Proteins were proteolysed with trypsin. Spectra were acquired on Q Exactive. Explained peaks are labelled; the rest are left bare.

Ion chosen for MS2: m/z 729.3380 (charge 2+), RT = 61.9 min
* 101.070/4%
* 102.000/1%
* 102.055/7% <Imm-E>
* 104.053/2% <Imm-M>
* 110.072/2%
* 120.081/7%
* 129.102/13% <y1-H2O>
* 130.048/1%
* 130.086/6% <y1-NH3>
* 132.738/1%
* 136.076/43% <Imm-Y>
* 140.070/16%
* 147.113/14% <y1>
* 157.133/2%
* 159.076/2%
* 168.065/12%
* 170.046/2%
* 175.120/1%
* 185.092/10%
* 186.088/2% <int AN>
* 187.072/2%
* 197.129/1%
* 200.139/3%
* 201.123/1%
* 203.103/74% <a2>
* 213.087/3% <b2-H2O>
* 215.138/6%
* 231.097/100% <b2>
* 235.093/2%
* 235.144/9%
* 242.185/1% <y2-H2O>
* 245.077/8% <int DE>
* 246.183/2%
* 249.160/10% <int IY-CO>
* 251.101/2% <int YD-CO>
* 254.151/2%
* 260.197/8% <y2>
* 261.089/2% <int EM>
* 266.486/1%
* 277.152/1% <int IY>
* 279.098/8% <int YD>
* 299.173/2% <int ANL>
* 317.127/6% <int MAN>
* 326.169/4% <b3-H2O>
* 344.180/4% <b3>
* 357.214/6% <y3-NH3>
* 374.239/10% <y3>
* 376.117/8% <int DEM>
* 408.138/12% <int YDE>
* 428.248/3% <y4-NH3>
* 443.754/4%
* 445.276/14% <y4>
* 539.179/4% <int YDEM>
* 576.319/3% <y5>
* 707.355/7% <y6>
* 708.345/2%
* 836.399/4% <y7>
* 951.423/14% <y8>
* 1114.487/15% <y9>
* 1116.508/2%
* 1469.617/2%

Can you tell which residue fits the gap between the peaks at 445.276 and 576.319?
Peak-to-peak difference 131.043; matches methionine (M), residue mass 131.040.

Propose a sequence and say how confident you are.
TEIYDEMMANLK (very high)